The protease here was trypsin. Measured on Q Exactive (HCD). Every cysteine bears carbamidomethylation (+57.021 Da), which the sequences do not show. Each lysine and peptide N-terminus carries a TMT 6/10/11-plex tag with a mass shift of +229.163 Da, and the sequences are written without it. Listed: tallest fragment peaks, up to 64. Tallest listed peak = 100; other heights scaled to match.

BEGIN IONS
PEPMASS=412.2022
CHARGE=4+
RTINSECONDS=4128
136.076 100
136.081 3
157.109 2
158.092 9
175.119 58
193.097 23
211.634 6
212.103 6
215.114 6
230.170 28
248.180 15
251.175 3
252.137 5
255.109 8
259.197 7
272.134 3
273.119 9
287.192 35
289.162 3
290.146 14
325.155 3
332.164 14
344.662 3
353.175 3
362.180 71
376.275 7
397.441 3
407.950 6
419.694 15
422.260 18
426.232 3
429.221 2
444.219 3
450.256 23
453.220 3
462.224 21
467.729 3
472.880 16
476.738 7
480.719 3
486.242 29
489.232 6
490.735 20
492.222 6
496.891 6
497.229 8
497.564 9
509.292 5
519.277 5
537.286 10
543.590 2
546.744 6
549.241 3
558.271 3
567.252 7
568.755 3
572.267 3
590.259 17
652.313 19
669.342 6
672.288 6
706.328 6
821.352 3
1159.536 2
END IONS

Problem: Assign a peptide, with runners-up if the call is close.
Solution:
1. GYSDRDGYGRDR (0.99)

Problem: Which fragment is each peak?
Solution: 136.076 -> imm Y, 362.180 -> y6^2, 175.119 -> y1, 287.192 -> b1, 486.242 -> y4-17, 230.170 -> tag ion, 450.256 -> b2, 462.224 -> b6^2, 490.735 -> b7^2, 652.313 -> b4, 422.260 -> a2, 590.259 -> y10-17^2, 419.694 -> y7^2, 290.146 -> y2, 332.164 -> y8^3, 537.286 -> b3, 273.119 -> y2-17, 158.092 -> y1-17, 259.197 -> a1, 489.232 -> y8-17^2, 215.114 -> y3-17^2, 492.222 -> internal RDGY, 546.744 -> y9-17^2, 706.328 -> y6-17, 407.950 -> precursor-17^4, 509.292 -> a3, 252.137 -> y4^2, 519.277 -> b3-18, 821.352 -> y7-17, 353.175 -> y6-18^2, 572.267 -> b8^2, 272.134 -> y2-18, 453.220 -> b6-18^2, 325.155 -> y5-17^2, 429.221 -> y3-17, 157.109 -> y1-18

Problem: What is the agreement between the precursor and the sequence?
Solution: The m/z calculates to 412.2025, so the error is -0.6 ppm.

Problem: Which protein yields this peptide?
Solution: RNA-binding motif protein, X chromosome (RBMX, P38159), residues 259 to 270.